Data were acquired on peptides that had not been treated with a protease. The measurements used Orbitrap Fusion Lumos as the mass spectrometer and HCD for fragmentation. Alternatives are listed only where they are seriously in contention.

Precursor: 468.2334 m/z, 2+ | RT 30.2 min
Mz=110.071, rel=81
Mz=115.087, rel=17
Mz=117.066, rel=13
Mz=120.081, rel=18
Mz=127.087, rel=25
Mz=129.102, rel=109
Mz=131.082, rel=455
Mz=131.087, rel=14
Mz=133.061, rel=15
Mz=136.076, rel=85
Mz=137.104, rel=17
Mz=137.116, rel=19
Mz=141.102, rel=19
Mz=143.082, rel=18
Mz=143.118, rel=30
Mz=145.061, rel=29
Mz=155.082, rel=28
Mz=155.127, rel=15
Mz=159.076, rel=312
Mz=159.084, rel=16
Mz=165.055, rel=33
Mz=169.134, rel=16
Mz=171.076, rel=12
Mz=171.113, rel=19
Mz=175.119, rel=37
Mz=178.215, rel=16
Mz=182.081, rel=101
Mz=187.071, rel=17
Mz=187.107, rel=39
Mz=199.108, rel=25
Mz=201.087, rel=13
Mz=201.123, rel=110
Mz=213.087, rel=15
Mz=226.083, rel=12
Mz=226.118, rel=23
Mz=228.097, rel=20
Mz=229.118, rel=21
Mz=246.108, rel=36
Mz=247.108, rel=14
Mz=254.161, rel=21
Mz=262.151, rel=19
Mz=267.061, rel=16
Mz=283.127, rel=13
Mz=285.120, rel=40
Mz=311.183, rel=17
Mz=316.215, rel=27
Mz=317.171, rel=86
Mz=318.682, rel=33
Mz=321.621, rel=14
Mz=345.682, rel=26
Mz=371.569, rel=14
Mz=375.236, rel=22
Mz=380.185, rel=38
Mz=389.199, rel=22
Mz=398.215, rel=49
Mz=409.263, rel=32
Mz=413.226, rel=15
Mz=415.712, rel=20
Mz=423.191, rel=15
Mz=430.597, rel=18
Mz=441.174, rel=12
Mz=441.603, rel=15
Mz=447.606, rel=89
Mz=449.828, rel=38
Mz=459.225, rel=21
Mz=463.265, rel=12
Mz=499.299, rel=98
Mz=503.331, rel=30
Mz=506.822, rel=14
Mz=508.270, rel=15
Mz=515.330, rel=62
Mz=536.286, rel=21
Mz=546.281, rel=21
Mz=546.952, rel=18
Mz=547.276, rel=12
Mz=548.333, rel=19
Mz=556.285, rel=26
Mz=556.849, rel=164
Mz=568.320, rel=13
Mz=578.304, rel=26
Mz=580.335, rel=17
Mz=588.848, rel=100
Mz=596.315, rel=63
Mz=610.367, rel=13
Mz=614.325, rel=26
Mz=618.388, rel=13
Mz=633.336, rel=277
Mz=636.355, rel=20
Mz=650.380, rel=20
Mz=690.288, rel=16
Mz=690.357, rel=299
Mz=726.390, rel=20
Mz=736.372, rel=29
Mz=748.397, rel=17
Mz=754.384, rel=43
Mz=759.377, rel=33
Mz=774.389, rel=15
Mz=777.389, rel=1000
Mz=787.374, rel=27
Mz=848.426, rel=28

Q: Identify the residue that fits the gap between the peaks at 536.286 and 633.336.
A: The match is proline (P): gap 97.050, residue mass 97.053.

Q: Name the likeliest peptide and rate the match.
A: SASGPRPTY
Match confidence: 99%

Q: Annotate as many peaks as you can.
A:
182.08 → y1
283.13 → y2
380.19 → y3
536.29 → y4
633.34 → y5
317.17 → y5 2+
690.36 → y6
345.68 → y6 2+
777.39 → y7
389.20 → y7 2+
848.43 → y8
159.08 → b2
246.11 → b3
556.29 → b6
754.38 → b8
759.38 → y7-H2O
415.71 → y8-H2O 2+
228.10 → b3-H2O
285.12 → b4-H2O
736.37 → b8-H2O
131.08 → a2
726.39 → a8
459.23 → p-H2O 2+
117.07 → internal-SG-CO
127.09 → internal-GP-CO
145.06 → internal-SG
155.08 → internal-GP
171.11 → internal-PT-CO
199.11 → internal-PT
254.16 → internal-PR
311.18 → internal-GPR
398.22 → internal-SGPR
136.08 → immonium Y

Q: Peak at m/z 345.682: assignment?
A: Identity of m/z 345.682: y6 2+ - the last 6 residues (GPRPTY), charge 2+.